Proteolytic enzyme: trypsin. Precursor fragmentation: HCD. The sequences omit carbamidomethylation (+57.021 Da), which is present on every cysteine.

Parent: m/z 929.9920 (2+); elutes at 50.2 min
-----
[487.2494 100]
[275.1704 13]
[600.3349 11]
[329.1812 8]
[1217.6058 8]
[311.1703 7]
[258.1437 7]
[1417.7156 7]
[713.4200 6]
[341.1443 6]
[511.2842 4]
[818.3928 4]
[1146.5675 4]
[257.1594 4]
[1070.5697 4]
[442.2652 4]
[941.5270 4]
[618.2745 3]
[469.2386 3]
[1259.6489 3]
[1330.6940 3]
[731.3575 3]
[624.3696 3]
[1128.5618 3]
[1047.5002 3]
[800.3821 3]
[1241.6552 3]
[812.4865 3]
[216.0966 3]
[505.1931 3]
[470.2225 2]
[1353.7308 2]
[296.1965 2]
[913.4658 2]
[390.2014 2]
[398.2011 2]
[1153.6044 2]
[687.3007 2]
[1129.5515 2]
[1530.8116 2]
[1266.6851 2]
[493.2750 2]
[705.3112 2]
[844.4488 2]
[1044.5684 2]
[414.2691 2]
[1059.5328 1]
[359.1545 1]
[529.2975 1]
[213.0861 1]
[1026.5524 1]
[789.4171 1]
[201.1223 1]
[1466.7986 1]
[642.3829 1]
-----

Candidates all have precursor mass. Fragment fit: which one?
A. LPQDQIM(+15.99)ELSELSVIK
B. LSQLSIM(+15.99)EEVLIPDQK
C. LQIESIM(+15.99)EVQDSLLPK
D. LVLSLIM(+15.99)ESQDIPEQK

Choice B, LSQLSIM(+15.99)EEVLIPDQK. Number of matched b and y ions: 0 for A, 21 for B, 1 for C and 1 for D.

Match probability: 0.99
Interpreted peaks:
201.1223: b2
213.0861: internal-PD
216.0966: internal-SQ
257.1594: y2-H2O
258.1437: y2-NH3
275.1704: y2
311.1703: b3-H2O
329.1812: b3
341.1443: internal-PDQ
390.2014: y3
414.2691: a4
442.2652: b4
469.2386: y4-H2O
470.2225: y4-NH3
487.2494: y4
505.1931: internal-M(+15.99)EEV
511.2842: b5-H2O
529.2975: b5
600.3349: y5
624.3696: b6-H2O
642.3829: b6
713.4200: y6
789.4171: b7
812.4865: y7
941.5270: y8
1047.5002: b9
1070.5697: y9
1128.5618: b10-H2O
1129.5515: b10-NH3
1146.5675: b10
1153.6044: y10-CH4SO
1217.6058: y10
1259.6489: b11
1266.6851: y11-CH4SO
1330.6940: y11
1353.7308: y12-CH4SO
1417.7156: y12
1466.7986: y13-CH4SO
1530.8116: y13